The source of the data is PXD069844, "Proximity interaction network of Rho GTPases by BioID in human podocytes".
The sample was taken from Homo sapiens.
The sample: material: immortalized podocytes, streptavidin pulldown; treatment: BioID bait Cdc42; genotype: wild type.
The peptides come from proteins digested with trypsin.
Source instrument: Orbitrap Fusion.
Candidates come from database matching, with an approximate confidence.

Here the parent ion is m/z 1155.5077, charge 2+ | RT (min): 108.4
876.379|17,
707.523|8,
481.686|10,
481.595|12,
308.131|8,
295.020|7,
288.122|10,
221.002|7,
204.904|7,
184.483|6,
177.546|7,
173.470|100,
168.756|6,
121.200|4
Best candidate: VQTDAFVSNELDDPDDLQC[Carboxymethyl]K (possible, 60%); something else (possible, 40%)
Labelled peaks: y2 = 308.13, y7 = 876.38